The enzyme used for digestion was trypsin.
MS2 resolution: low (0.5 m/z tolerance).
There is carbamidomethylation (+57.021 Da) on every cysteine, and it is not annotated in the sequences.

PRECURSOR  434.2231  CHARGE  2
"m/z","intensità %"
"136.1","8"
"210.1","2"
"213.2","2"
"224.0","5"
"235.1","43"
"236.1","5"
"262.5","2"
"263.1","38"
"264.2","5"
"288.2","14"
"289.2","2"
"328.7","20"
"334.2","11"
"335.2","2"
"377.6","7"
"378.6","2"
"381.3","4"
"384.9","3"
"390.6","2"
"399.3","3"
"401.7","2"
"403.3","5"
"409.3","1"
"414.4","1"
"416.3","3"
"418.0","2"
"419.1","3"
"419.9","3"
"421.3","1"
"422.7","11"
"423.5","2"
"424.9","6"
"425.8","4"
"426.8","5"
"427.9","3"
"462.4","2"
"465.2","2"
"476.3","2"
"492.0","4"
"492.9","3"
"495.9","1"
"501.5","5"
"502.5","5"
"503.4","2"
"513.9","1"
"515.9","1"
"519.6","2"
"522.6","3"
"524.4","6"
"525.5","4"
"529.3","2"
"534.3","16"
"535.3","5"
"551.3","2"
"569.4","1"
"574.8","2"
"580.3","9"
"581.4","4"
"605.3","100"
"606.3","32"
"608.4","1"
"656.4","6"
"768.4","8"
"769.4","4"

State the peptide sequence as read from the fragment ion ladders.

The precursor, m/z 434.2231 with charge state 2+, has neutral mass 866.432 Da.

The y-ion series, read from the C-terminus, with a start of 19.018 (water plus a proton):
y2 288.2: +269.2 = a gap, perhaps L/I + R
y3 403.3: +115.1 = D
y4 534.3: +131.0 = M
y5 605.3: +71.0 = A
y6 768.4: +163.1 = Y
Between the last y ion and the whole peptide (MH+): 99.0 = V

The b series is read from the N-terminus and starts from a proton (1.007):
b2 263.1: +262.1 = a gap, perhaps D + F, or D + M(+15.99), or M + M, or V + Y
b3 334.2: +71.1 = A
b4 465.2: +131.0 = M
b5 580.3: +115.1 = D
Beyond the last b ion, up to the whole peptide (MH+, less water): 269.1 = a gap, perhaps L/I + R

So far the sequence reads VYAMD<269.2>, with masses in place of the unread parts.

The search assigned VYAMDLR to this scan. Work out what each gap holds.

- LR: calculated 269.185, observed 269.2
Whole peptide: calculated 866.432 Da, measured 866.432.

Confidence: 0.99
Assigned peaks:
immonium Y 136.1
a2+ 235.1
b2+ 263.1
y2+ 288.2
b3+ 334.2
y3+ 403.3
b4+ 465.2
y4+ 534.3
y4+ iso1 535.3
b5+ 580.3
b5+ iso1 581.4
y5+ 605.3
y5+ iso1 606.3
y6+ 768.4
y6+ iso1 769.4